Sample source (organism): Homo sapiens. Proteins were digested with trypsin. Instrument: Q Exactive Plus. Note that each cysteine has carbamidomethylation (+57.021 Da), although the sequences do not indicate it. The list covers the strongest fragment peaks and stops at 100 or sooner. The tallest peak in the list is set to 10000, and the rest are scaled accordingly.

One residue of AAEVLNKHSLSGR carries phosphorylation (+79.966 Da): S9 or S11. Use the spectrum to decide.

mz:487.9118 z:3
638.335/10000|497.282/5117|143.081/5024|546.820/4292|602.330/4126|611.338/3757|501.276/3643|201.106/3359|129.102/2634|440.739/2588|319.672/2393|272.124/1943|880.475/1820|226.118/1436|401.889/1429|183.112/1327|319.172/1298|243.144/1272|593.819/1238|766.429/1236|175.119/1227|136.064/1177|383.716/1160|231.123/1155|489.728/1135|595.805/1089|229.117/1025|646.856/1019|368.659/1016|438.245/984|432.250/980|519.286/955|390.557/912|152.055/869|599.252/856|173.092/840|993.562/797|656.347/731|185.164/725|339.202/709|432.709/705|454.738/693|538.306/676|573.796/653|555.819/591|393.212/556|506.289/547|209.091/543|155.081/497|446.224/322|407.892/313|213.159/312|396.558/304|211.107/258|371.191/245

y3 at 319.172 and y4 at 432.250 will fit S9 but will not fit S11. Localized to S9: AAEVLNKHS(+79.97)LSGR.

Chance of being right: 0.99
Interpreted peaks: 175.119: y1, 319.172: y3, 432.250: y4, 599.252: y5, 368.659: y6++, 432.709: y7++, 489.728: y8++, 595.805: y10++, 143.081: b2, 272.124: b3, 371.191: b4, 501.276: y5-H3PO4, 638.335: y6-H3PO4, 319.672: y6-H3PO4++, 766.429: y7-H3PO4, 383.716: y7-H3PO4++, 880.475: y8-H3PO4, 440.739: y8-H3PO4++, 993.562: y9-H3PO4, 497.282: y9-H3PO4++, 546.820: y10-H3PO4++, 611.338: y11-H3PO4++, 646.856: y12-H3PO4++, 185.164: VL-CO internal, 211.107: EV-H2O internal, 213.159: VL internal, 229.117: EV internal, 243.144: NK internal